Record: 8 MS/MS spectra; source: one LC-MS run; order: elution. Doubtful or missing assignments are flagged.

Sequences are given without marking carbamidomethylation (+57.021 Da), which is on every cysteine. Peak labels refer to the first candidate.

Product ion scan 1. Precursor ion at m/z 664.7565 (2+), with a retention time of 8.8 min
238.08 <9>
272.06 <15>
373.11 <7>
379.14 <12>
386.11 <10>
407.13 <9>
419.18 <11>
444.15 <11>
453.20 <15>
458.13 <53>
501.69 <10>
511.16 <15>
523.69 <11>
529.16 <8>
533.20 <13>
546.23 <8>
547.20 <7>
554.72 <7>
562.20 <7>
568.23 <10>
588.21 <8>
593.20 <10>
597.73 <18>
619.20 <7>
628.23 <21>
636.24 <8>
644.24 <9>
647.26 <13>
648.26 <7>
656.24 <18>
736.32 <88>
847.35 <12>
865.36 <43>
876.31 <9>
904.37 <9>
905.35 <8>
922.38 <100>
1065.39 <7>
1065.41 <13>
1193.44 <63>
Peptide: unidentified
Precursor neutral mass: 1327.498 Da

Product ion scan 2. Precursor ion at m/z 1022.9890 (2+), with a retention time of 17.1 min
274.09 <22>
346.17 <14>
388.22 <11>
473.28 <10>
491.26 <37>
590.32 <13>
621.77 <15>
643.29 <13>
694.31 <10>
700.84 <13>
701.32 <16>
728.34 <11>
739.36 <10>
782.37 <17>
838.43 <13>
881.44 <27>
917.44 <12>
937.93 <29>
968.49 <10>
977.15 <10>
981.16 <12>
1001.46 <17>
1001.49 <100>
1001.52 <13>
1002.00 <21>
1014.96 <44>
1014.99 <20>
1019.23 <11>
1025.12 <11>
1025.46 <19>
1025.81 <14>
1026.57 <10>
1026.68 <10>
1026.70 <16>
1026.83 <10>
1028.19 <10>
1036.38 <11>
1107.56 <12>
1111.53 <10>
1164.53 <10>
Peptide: unidentified
Precursor neutral mass: 2043.963 Da

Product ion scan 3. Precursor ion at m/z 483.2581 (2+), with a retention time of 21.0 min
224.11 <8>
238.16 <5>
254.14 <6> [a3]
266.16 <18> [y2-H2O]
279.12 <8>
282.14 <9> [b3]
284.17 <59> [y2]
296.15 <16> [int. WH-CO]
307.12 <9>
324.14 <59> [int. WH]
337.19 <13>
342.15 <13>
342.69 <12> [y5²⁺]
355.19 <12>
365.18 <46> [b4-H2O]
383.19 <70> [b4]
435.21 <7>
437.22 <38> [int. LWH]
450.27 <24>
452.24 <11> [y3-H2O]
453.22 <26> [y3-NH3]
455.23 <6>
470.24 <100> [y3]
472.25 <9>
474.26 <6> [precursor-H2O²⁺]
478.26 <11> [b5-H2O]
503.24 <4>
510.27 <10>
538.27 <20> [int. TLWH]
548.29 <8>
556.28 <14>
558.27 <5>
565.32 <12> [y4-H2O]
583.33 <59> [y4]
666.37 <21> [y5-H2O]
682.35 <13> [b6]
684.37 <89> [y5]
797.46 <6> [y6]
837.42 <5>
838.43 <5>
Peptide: [-18.0106]-EGLTLWHK, probability 0.75; else other, probability 0.25
Precursor neutral mass: 964.502 Da

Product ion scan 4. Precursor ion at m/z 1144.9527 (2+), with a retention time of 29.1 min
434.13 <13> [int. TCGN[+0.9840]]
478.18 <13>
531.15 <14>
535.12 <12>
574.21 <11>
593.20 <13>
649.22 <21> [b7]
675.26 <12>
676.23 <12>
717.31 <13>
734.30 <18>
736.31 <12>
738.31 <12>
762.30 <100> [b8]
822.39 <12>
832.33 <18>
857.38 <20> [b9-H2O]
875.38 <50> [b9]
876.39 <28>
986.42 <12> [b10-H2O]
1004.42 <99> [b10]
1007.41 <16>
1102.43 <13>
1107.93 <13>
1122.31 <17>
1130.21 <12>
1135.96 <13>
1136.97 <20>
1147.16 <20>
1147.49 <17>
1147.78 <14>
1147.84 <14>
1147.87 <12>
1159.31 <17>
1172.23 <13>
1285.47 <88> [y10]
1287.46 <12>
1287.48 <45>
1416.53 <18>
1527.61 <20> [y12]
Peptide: SATCGN[+0.9840]GILEPTEQCDCGYR, probability 0.55; else other, probability 0.45
Precursor neutral mass: 2287.891 Da

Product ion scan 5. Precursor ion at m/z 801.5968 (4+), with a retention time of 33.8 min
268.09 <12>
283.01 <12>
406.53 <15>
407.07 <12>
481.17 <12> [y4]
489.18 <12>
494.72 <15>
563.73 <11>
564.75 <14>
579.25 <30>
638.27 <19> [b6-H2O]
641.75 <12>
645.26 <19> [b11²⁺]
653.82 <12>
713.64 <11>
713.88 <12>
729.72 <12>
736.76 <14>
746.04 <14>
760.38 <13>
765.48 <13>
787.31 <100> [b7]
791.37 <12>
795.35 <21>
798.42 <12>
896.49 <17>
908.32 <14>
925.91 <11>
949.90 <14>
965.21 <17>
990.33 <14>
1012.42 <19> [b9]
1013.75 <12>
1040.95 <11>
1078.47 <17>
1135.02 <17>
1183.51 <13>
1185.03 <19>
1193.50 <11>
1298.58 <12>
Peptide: CIHSSAMPQNYQDSLGHEVIVNNQCSTN, probability 0.60; else other, probability 0.40
Precursor neutral mass: 3202.358 Da

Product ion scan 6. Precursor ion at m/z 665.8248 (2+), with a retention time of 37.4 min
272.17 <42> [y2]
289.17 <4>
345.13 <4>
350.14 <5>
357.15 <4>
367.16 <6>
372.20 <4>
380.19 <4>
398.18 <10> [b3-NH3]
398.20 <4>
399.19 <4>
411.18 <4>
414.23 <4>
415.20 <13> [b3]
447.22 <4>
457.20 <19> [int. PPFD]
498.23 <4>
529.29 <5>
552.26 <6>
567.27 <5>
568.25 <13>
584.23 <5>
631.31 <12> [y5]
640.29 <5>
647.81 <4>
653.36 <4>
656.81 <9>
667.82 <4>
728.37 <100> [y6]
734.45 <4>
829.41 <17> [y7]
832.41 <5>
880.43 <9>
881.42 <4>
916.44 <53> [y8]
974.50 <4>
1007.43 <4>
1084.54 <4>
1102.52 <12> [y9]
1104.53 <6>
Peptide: GK[+43.0058]WSTPPFDPR, probability 0.85; else other, probability 0.15
Monoisotopic mass: 1329.6466 Da | Explained intensity: 64% | Precursor neutral mass: 1329.635 Da | Order not shown by the fragments: G1-K2, P7-D9, P10-R11

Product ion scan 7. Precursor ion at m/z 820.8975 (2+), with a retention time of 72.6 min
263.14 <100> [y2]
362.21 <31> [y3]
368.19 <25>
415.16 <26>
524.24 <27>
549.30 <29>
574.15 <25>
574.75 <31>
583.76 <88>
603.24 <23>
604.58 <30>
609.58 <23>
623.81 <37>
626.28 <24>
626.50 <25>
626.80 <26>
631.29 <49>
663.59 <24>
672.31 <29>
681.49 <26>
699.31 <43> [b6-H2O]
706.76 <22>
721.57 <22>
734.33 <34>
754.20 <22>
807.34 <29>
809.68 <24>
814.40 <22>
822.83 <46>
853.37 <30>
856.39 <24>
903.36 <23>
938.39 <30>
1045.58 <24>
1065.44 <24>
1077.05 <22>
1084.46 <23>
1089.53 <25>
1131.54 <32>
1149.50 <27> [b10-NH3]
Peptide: QMELSQYGQTIVPF, probability 0.55; else other, probability 0.45
Precursor neutral mass: 1639.780 Da

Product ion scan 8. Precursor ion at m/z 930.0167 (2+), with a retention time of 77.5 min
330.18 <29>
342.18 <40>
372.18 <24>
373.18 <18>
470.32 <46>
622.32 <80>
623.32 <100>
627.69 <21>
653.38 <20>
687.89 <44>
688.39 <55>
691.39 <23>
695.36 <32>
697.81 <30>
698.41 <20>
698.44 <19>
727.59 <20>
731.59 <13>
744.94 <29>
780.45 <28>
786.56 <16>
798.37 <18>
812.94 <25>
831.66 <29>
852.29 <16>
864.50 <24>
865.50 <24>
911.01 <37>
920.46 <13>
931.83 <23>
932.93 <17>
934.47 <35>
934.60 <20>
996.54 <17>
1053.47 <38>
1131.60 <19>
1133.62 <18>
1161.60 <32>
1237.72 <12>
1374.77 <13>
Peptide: unknown
Precursor neutral mass: 1858.019 Da

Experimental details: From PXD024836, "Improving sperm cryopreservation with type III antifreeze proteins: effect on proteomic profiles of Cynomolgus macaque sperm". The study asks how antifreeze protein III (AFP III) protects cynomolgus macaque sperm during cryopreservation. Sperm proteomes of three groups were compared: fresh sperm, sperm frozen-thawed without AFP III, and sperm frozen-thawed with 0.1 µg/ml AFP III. The protein sample was treated with trypsin for digestion. Run on timsTOF Pro.